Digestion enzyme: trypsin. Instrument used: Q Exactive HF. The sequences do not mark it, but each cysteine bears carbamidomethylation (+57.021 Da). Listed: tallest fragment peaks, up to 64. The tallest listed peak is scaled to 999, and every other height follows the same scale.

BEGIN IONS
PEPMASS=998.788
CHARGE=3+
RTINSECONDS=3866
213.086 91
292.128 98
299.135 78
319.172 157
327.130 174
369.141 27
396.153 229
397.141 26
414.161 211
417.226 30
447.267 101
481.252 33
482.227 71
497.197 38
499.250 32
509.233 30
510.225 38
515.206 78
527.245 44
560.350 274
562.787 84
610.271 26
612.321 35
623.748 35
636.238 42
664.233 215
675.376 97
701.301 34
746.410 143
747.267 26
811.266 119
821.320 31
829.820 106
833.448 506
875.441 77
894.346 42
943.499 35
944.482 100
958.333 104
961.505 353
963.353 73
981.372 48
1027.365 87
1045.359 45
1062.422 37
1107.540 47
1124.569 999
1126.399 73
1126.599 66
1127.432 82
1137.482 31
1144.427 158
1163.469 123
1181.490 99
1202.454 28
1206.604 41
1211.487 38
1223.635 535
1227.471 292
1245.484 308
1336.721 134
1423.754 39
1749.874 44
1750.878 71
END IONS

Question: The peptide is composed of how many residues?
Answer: 28 amino acid residues.

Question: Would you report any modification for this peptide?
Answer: Yes. Reportable: cyclisation to pyroglutamate on the N-terminus and oxidation on M8.

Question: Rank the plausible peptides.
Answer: [-17.0265]-QDGGGEHM[+15.9949]FSVTPDNSLVYQSADLKGSR
P(correct): 99%

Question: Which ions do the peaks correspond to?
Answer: {"1124.569": "y10+", "1223.635": "y11+", "833.448": "y8+", "961.505": "y9+", "1245.484": "b12+", "1227.471": "b12-H2O+", "560.350": "y5+", "664.233": "b7+", "414.161": "int. PDNS", "327.130": "int. PDN", "1144.427": "b11+", "319.172": "y3+", "746.410": "y7+", "1336.721": "y12+", "811.266": "b8+", "829.820": "b16++", "958.333": "b9+", "447.267": "y4+", "944.482": "y9-NH3+", "1181.490": "b12-CH4SO+", "292.128": "int. YQ", "675.376": "y6+", "213.086": "int. PD", "1027.365": "b10-H2O+", "562.787": "y10++", "875.441": "y16++", "1750.878": "y16+ M+1", "981.372": "b10-CH4SO+", "1107.540": "y10-NH3+", "1045.359": "b10+", "1749.874": "y16+", "527.245": "int. PDNSL", "636.238": "a7+", "1206.604": "y11-NH3+", "1423.754": "y13+", "943.499": "y9-H2O+", "612.321": "y11++", "481.252": "y9++", "417.226": "y8++", "747.267": "b8-CH4SO+"}

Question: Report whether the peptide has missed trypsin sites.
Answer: 1; cleavage was missed after K25.